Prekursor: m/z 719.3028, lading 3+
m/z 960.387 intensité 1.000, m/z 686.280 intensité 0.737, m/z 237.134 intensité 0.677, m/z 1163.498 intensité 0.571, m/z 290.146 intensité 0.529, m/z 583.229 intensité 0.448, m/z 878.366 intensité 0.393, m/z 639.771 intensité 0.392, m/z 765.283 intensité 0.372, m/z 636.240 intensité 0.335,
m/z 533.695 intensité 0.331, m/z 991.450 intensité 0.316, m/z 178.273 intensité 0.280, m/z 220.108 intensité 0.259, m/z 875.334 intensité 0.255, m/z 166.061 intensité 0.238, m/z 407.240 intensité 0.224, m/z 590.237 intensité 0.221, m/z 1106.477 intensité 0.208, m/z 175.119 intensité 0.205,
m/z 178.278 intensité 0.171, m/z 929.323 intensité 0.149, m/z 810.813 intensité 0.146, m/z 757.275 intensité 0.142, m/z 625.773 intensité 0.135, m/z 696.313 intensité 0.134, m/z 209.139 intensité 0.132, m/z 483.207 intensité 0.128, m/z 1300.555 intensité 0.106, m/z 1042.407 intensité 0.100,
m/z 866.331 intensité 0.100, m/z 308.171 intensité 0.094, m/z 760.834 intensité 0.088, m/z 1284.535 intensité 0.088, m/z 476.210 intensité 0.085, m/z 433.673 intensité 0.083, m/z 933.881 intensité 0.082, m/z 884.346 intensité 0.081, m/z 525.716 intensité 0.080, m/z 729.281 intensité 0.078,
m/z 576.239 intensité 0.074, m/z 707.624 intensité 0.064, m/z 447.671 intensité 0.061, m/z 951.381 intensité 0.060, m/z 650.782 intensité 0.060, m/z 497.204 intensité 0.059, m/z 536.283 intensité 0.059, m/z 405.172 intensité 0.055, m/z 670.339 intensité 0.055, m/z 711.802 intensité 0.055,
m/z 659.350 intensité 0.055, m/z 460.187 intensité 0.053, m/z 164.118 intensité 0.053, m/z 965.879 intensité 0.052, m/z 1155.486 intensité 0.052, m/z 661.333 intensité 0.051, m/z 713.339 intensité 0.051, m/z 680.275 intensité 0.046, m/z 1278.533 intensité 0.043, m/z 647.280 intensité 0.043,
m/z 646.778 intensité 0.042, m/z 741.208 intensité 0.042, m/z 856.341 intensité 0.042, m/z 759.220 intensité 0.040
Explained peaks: 175.119: y1 +R; 290.146: y2 +D; 405.172: y3 +D; 476.210: y4 +A; 636.240: y5 +C(cam); 765.283: y6 +E; 878.366: y7 +L; 991.450: y8 +L; 1106.477: y9 +D; 1163.498: y10 +G; 1300.555: y11 +H; 650.782: y11++; 810.813: y13++ +C(cam)C(cam); 875.334: y14++ +E; 960.387: y15++ +K(ac); 686.280: y16+++ +H; 237.134: b2 +VH; 407.240: b3 +K(ac); 536.283: b4 +E; 696.313: b5 +C(cam); 856.341: b6 +C(cam); 497.204: b7++ +H; 525.716: b8++ +G; 583.229: b9++ +D; 1278.533: b10 +L; 639.771: b10++; 760.834: b12++ +LE; 933.881: b15++ +C(cam)AD; 866.331: y14-H2O++; 951.381: y15-H2O++; 209.139: a2; 308.171: internal HK(ac); 460.187: internal K(ac)EC(cam)
Matches:
1) VHK(ac)EC(cam)C(cam)HGDLLEC(cam)ADDR [90%]
Monoisotopic mass: 2154.8881 Da | Matched intensity: 71% | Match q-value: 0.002 | From protein: Albumin (ALB, P02769) | Species: Bos taurus | Residues the ladder does not order: none

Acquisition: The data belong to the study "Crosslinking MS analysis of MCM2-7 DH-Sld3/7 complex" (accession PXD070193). Sampled organism(s): Saccharomyces cerevisiae. Crosslinking mass spectrometry was used to check the 3D organisation of the phosphorylated MCM2-7 double hexamer bound to Sld3-Sld7, especially the flexible Sld3/7 regions, in support of cryo-EM models. A single BS3-crosslinked preparation was digested and fractionated by size exclusion chromatography, and each fraction was analysed by LC-MS/MS, with some fractions injected twice. Experimental condition: run type: fraction series; material: purified MCM2-7 double hexamer-Sld3/Sld7 protein complex; treatment: BS3 crosslinking; dose: 5 mM BS3; extract: tryptic peptides, size exclusion enriched crosslinked peptides; fraction: SEC fraction 10. Digested with trypsin. MS instrument: Orbitrap Fusion Lumos.